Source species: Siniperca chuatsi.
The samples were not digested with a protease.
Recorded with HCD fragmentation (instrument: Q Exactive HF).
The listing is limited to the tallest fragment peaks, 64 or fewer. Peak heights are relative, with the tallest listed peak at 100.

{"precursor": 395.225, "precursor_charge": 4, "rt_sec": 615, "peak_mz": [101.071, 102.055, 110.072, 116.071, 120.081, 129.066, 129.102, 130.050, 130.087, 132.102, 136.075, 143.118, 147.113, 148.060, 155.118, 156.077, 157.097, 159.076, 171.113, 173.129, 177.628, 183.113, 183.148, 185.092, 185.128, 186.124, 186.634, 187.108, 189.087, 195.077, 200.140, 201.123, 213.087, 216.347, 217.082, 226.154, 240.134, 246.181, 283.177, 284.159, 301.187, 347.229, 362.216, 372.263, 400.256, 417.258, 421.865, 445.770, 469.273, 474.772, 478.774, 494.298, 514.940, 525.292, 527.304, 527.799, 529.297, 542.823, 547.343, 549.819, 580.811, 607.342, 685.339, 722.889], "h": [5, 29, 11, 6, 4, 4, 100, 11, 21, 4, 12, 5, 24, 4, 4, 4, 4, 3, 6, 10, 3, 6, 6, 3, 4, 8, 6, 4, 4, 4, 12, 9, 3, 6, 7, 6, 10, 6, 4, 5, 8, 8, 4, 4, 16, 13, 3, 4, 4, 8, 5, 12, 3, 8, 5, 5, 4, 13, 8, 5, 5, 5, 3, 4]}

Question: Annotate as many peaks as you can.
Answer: {"y1+ +K": 147.113, "y2+ +V": 246.181, "y3+ +T": 347.229, "y5+ +TV": 547.343, "y8++ +TGK": 417.258, "y9++ +D": 474.772, "y10++ +T": 525.292, "b2+ +KA": 200.140, "b3+ +T": 301.187, "b4+ +V": 400.256, "b5+ +E": 529.297, "y1-H2O+": 129.102, "y1-NH3+": 130.087, "y11-H2O++": 580.811, "b2-NH3+": 183.113, "b3-H2O+": 283.177, "b3-NH3+": 284.159, "a4+": 372.263, "imm E": 102.055}

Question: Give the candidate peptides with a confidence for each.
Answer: KATVETDTGKTVTVK
Probability correct: 0.99

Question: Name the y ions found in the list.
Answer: y1, y2, y3, y5, y8, y9 and y10.

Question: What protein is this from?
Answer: Fast skeletal muscle myosin heavy chain isoform 2 (G0YU49), residues 59 to 73; the same sequence is also encoded elsewhere (other genes: 4).